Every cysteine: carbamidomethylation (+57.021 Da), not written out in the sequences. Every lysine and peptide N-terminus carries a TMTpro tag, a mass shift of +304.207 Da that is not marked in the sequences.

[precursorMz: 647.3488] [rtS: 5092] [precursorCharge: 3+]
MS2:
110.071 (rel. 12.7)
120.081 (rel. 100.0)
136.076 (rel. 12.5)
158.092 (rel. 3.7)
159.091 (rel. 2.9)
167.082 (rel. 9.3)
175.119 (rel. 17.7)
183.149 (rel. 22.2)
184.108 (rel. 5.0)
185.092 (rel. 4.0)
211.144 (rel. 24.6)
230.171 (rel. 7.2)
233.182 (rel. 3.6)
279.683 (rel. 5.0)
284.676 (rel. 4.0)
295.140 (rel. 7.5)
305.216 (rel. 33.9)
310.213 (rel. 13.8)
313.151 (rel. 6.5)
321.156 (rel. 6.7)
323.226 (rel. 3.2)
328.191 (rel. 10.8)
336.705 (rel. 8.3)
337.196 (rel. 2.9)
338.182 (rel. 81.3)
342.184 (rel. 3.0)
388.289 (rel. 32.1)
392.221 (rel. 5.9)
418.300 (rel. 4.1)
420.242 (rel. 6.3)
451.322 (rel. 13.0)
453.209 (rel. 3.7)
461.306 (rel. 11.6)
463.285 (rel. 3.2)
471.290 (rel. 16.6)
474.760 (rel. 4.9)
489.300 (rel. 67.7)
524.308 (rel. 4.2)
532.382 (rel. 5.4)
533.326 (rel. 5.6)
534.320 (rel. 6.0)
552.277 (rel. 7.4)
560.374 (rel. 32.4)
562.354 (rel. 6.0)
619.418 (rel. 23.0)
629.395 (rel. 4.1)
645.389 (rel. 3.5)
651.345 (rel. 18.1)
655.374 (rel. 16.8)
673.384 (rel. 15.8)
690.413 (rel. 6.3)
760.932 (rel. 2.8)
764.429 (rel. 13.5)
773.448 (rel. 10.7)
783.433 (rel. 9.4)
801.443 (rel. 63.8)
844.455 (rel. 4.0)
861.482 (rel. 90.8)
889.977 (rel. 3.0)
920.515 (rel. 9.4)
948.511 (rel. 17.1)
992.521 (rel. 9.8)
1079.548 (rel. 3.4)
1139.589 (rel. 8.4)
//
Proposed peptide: PSPSQFMPLVVDYR
Probability correct: 99%
Modifications: only the fixed ones
Calculated mass: 1939.0198 Da
Precursor error: +2.5 ppm
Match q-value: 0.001
Measured neutral mass: 1939.025 Da
Marked peaks: immonium F 120.081; y_7 861.482; y_2 338.182; b_2 489.300; b_5 801.443; cleaved tag 305.216; internal PL 211.144; internal PL-CO 183.149; y_5 651.345; y_1 175.119; b_6 948.511; b_4-H2O 655.374; b_2-H2O 471.290; b_4 673.384; internal PLV 310.213; y_6 764.429; immonium Y 136.076; a_2 461.306; a_5 773.448; y_8 992.521; b_5-H2O 783.433; a_6 920.515; internal SP-H2O 167.082; y_9 1139.589; internal PSQ-H2O 295.140; y_4 552.277; y_2-NH3 321.156; internal PSQ 313.151; internal PLVVD 524.308; y_7-NH3 844.455; internal SP 185.092; y_1-NH3 158.092; y_3 453.209; a_4 645.389; b_7 1079.548; internal MPL 342.184

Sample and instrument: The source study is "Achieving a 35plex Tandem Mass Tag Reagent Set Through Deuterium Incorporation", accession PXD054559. Organism of origin: Homo sapiens. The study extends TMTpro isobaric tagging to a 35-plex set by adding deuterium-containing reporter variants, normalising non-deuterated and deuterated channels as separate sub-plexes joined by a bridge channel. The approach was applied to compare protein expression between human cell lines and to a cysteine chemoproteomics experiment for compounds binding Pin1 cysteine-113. The protein sample was treated with trypsin for digestion. Spectra were acquired by HCD fragmentation.